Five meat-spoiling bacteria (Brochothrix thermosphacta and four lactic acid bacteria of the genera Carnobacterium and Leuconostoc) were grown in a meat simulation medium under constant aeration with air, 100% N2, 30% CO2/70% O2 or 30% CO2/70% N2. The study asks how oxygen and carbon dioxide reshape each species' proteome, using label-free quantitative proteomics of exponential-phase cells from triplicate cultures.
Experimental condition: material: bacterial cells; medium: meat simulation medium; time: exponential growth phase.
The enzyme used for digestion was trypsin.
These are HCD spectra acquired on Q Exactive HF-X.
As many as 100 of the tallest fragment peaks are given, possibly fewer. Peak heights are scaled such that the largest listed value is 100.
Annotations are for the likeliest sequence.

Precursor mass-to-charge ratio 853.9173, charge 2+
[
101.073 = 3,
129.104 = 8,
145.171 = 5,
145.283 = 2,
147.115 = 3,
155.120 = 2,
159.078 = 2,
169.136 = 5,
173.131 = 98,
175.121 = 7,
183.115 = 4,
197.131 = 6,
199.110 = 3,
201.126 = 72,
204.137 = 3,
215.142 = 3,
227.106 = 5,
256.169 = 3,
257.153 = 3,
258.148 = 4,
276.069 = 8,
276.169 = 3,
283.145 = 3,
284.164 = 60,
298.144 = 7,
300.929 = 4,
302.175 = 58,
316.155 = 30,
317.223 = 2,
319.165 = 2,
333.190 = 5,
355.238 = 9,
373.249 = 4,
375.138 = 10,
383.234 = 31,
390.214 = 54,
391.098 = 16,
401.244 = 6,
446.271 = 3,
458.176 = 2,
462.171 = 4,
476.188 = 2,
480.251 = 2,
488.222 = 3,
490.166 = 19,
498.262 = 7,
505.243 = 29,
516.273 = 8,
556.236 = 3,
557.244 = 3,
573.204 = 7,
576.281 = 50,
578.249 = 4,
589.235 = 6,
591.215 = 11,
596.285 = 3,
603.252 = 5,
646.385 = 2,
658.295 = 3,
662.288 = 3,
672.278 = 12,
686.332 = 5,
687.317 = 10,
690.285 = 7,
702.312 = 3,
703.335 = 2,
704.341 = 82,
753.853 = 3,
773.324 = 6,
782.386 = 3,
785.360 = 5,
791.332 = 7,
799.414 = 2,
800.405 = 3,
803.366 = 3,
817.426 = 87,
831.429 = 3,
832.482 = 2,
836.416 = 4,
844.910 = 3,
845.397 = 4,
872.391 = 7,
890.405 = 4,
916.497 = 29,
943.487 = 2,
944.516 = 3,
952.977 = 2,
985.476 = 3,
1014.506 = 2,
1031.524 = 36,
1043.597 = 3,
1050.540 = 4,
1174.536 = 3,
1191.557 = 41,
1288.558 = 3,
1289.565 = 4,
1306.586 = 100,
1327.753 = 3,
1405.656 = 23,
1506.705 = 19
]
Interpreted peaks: 1306.59 [y12] | 173.13 [a2] | 817.43 [y8] | 704.34 [y7] | 201.13 [b2] | 284.16 [b3-H2O] | 302.18 [b3] | 390.21 [y4] | 576.28 [y6] | 1191.56 [y11] | 1031.52 [y10] | 383.23 [b4-H2O] | 316.16 [internal-TVD] | 916.50 [y9] | 505.24 [y5] | 1405.66 [y13] | 1506.71 [y14] | 490.17 [internal-VDC[Carbamidomethyl]D] | 391.10 [internal-DC[Carbamidomethyl]D] | 687.32 [y7-NH3] | 375.14 [internal-VDC[Carbamidomethyl]] | 276.07 [internal-DC[Carbamidomethyl]] | 516.27 [b5] | 872.39 [b8-H2O] | 498.26 [b5-H2O] | 175.12 [y1] | 298.14 [internal-TVD-H2O] | 791.33 [b7] | 773.32 [b7-H2O] | 197.13 [internal-IT-H2O] | 401.24 [b4] | 686.33 [y7-H2O] | 333.19 [y3] | 183.12 [b2-H2O] | 1289.57 [y12-NH3] | 890.41 [b8] | 845.40 [parent-NH3^2] | 373.25 [a4] | 101.07 [imm(Q)] | 488.22 [internal-C[Carbamidomethyl]DVI] | 844.91 [parent-H2O^2] | 985.48 [b9-H2O] | 753.85 [y14^2] | 276.17 [y2] | 1174.54 [y11-NH3] | 658.30 [b6-H2O] | 800.41 [y8-NH3] | 596.29 [y11^2] | 215.14 [internal-IT] | 799.41 [y8-H2O] | 703.34 [y13^2] | 476.19 [internal-TVDC[Carbamidomethyl]] | 1014.51 [y10-NH3] | 159.08 [internal-GT]
Candidates: {"SITVDC[Carbamidomethyl]DVIQADGGTR": 0.99}
Molecular formula: C68H115N21O28S
Calculated monoisotopic mass: 1705.7941 Da
Explained intensity: 86%
Backbone bonds with an ion: 14 of 15
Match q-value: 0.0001
Source protein: Multifunctional fusion protein (rph, A0AAW9JSX9)
Location: 111-126